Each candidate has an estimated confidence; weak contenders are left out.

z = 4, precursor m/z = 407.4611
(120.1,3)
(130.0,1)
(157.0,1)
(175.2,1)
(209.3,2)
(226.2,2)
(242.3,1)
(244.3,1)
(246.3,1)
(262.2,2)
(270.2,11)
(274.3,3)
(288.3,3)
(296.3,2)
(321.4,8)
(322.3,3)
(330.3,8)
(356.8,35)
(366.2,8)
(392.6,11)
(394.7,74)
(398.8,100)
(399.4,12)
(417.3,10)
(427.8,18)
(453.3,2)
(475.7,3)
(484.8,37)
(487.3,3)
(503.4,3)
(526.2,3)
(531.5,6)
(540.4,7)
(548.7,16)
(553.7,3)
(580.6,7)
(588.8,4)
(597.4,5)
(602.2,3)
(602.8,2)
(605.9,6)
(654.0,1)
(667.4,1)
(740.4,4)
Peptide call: RLFNQNDSVKYDK (near certain, 99%)
Modifications: none; Molecular formula: C71H111N21O23; Calculated mass: 1625.8162 Da; Mass error: -0.5 ppm; Backbone bonds with an ion: 6 of 12; Protein match: 5-methyltetrahydropteroyltriglutamate--homocysteine methyltransferase (metE, A6QE38); Protein's organism: Staphylococcus aureus; Order taken from the database: R1-L2, D7-K10, Y11-K13
Assignments: imm F 120.1, b_2 270.2, b_5++ 330.3, b_3-H2O 399.4, b_3 417.3, y_7++ 427.8, y_8++ 484.8, b_4 531.5, y_9++ 548.7, b_10++ 602.2, y_10++ 605.9

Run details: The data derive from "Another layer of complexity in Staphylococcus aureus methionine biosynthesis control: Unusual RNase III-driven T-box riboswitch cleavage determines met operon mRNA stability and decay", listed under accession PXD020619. This sample is of Staphylococcus aureus subsp. aureus str. Newman origin. Recorded for this sample: strain: Newman; material: cells; medium: chemically defined medium without methionine; treatment: methionine addition after methionine deprivation; dose: 10 mM methionine. Proteins were cut into peptides with trypsin. Expect fragment mass errors of up to 0.5 m/z.